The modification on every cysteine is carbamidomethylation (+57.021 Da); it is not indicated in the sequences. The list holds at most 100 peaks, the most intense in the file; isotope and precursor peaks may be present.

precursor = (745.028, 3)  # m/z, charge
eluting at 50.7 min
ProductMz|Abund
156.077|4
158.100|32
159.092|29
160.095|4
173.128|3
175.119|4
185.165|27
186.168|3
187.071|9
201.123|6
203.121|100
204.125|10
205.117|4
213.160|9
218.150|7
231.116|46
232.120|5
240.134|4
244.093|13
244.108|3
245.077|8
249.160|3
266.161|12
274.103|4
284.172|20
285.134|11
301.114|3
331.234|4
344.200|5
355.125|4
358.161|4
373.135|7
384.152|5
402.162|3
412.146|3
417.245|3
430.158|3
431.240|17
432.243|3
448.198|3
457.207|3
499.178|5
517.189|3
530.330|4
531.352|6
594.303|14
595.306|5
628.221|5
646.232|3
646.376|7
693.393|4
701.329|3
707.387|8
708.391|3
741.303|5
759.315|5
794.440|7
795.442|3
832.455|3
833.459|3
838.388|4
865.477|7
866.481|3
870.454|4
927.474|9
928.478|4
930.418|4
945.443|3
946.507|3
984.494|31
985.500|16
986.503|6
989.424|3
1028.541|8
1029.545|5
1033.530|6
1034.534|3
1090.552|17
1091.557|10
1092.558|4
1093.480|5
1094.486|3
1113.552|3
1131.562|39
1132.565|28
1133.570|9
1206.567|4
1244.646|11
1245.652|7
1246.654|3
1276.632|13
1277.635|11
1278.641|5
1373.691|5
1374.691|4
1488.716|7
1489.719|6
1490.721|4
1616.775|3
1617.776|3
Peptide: MVLSGEGADEIFGGYLYFHK
Confidence in the match: 0.99
Matched intensity: 62% | Backbone bonds with an ion: 13 of 19 | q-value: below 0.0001 | Observed mass: 2232.062 Da
Annotated peaks: y2 = 284.17, y4 = 594.30, y5 = 707.39, y6 = 870.45, y7 = 927.47, y8 = 984.49, y9 = 1131.56, y10 = 1244.65, y11 = 1373.69, y12 = 1488.72, y14 = 1616.78, y17^2 = 945.44, b2 = 231.12, b3 = 344.20, b10 = 989.42, y2-H2O = 266.16, a2 = 203.12, int(LS-CO) = 173.13, int(VL-CO) = 185.17, int(GE) = 187.07, int(LS) = 201.12, int(VL) = 213.16, int(GEG) = 244.09, int(DE) = 245.08, int(SGE) = 274.10, int(FH) = 285.13, int(DEI) = 358.16, int(EGAD) = 373.14, int(YFH) = 448.20, int(VL-CO) iso1 = 186.17, a2 iso1 = 204.13, b2 iso1 = 232.12, y4 iso1 = 595.31, y5 iso1 = 708.39, y7 iso1 = 928.48, y8 iso1 = 985.50, y8 iso2 = 986.50, y9 iso1 = 1132.57, y9 iso2 = 1133.57, y10 iso1 = 1245.65, y10 iso2 = 1246.65, y11 iso1 = 1374.69, y12 iso1 = 1489.72, y12 iso2 = 1490.72, y14 iso1 = 1617.78

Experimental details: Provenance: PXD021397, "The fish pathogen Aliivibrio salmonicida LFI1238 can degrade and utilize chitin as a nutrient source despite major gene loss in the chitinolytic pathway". Organism: Aliivibrio salmonicida LFI1238. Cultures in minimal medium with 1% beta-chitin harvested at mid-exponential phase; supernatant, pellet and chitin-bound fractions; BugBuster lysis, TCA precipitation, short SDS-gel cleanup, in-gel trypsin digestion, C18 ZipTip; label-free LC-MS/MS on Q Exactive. Conditions of this sample: strain: LFI1238; medium: minimal medium with 1% beta-chitin as sole carbon source; time: mid-exponential phase. The proteins had been digested by trypsin. The instrument in this experiment was Q Exactive; ions were fragmented by HCD.